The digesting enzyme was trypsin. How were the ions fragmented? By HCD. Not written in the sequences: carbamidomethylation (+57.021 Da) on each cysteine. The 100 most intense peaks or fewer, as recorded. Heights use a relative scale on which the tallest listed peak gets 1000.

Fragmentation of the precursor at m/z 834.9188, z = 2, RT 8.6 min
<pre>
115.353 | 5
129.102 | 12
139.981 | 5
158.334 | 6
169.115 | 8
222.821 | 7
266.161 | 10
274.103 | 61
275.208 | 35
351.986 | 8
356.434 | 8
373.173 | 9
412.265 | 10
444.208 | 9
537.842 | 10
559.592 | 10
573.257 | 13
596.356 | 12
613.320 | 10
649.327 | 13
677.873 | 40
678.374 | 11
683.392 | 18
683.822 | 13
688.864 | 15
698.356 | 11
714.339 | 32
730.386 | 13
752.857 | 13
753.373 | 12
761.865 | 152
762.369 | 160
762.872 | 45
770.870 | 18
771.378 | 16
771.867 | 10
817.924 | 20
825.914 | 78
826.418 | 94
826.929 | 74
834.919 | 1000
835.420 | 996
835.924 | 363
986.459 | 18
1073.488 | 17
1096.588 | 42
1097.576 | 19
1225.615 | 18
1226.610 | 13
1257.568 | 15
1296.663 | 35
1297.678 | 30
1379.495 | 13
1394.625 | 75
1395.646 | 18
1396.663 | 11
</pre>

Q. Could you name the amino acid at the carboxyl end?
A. K, lysine.

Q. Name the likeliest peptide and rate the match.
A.
  SGEVAEGEARSPSHKK | 0.99

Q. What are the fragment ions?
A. 129.102 [y1-H2O] | 266.161 [HK internal] | 274.103 [b3] | 275.208 [y2] | 373.173 [b4] | 412.265 [y3] | 444.208 [b5] | 573.257 [b6] | 596.356 [y5] | 613.320 [y11 2+] | 683.392 [y6] | 752.857 [b15-H2O 2+] | 761.865 [b15 2+] | 762.369 [b15 2+ M+1] | 762.872 [b15 2+ M+2] | 825.914 [precursor-H2O 2+] | 826.418 [precursor-NH3 2+] | 834.919 [precursor 2+] | 835.420 [precursor 2+ M+1] | 835.924 [precursor 2+ M+2] | 986.459 [b10] | 1073.488 [b11] | 1096.588 [y10] | 1225.615 [y11] | 1226.610 [y11 M+1] | 1257.568 [b13] | 1296.663 [y12] | 1394.625 [b14]

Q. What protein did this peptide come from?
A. E3 SUMO-protein ligase CBX4 (CBX4, O00257), residues 281 to 296.

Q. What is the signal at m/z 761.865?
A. m/z 761.865 is identified as b15 2+, representing the first 15 residues (SGEVAEGEARSPSHK), charge 2+.

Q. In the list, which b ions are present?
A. b3, b4, b5, b6, b10, b11, b13, b14 and b15.

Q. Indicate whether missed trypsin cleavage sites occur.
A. Yes: after R10 and K15 (2 in all).